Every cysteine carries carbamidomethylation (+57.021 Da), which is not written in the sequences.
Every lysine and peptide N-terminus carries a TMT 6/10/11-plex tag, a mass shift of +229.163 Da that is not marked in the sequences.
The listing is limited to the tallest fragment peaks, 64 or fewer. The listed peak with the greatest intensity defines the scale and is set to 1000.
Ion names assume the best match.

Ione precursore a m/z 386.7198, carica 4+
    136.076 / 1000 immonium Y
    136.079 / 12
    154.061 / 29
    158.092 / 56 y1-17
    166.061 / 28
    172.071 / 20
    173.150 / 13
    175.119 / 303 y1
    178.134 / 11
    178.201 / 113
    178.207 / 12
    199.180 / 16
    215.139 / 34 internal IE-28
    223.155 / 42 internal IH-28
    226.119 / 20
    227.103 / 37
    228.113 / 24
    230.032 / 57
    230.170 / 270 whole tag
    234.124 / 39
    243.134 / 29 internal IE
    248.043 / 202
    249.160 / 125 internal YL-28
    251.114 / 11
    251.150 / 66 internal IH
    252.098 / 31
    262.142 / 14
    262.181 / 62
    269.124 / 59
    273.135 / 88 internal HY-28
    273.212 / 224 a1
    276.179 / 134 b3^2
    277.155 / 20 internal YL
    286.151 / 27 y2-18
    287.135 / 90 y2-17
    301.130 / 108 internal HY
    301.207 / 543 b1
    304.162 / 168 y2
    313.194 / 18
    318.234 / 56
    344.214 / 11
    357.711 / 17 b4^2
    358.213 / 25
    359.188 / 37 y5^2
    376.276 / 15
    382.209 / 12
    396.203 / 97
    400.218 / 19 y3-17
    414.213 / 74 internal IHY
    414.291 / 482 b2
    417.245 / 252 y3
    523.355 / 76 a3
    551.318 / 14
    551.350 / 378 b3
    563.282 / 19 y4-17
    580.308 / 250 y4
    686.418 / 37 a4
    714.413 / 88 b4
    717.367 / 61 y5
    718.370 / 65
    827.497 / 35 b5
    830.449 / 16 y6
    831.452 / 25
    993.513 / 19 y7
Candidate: AIHYLHYIER
Confidence: near certain
Modifications: only the fixed ones | Calculated mass: 1542.8510 Da | Matched intensity: 82% | Bonds covered: 9 of 9 | Organism: Mus musculus | Neutral mass: 1542.850 Da | Residues the ladder does not order: none

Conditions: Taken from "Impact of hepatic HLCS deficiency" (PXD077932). This one is from Mus musculus. Sample conditions: run type: fraction series; material: liver; genotype: Hlcs floxed; time: 24 h fasted; tmt mix: eGFP-injected control and iCre-injected Hlcs liver knockout; fraction: 6. Protease: trypsin. The instrument was Orbitrap Fusion Lumos, and the fragmentation method was HCD.